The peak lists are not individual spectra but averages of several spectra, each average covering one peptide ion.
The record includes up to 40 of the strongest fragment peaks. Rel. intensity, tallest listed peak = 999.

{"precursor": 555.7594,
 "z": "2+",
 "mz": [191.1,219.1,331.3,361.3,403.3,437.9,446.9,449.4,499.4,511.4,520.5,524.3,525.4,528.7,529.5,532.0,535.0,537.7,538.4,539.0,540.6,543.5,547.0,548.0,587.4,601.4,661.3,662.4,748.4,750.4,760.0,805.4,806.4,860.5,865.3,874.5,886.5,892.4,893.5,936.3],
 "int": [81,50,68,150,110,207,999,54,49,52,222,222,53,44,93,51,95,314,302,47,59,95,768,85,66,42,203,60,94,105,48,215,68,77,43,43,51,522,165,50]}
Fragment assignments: {"y(2)": 361.3, "y(3)": 524.3, "y(4)": 661.3, "y(4)^2": 331.3, "y(5)": 748.4, "y(6)": 805.4, "y(6)^2": 403.3, "y(7)": 892.4, "y(7)^2": 446.9, "y(8)^2": 520.5, "b(2)": 219.1, "b(6)": 587.4, "b(7)": 750.4, "b(8)": 936.3, "y(7)-H2O": 874.5, "y(7)-H2O^2": 437.9, "y(8)-H2O^2": 511.4, "a(2)": 191.1, "precursor-H2O^2": 547.0, "y(3) isotope": 525.4, "y(4) isotope": 662.4, "y(6) isotope": 806.4, "y(7) isotope": 893.5}
What it could be:
1. AFSGSHYWR, probability 99%
Cleavages seen: 8 of 8
From protein: Hemopexin (Hpx, P20059)
Protein's organism: Rattus norvegicus
Stretches of unproven order: none

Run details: Organism(s): Rattus norvegicus. Fragmentation was done with CID. Fragments were measured at unit resolution, so match them within 0.5 m/z.